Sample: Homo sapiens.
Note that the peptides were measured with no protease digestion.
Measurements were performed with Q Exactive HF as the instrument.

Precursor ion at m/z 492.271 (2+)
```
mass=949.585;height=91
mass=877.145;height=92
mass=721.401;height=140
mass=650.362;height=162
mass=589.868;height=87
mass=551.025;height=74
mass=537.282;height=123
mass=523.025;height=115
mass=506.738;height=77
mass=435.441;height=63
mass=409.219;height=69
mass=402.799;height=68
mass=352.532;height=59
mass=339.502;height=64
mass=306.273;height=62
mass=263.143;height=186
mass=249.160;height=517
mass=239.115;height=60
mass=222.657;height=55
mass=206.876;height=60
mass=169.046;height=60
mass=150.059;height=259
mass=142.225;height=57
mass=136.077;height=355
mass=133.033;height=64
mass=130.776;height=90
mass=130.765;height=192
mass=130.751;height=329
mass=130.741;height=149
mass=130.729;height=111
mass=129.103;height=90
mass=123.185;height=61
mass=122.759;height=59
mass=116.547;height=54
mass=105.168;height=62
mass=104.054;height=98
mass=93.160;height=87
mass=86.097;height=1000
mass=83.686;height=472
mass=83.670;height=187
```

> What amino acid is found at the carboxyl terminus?
Methionine [M].

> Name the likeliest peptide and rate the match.
THAVQIALM
How sure: high

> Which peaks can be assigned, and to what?
86.097 -> L/I immonium | 104.054 -> M immonium | 150.059 -> y1 | 239.115 -> b2 | 263.143 -> y2 | 409.219 -> b4 | 537.282 -> b5 | 650.362 -> b6 | 721.401 -> b7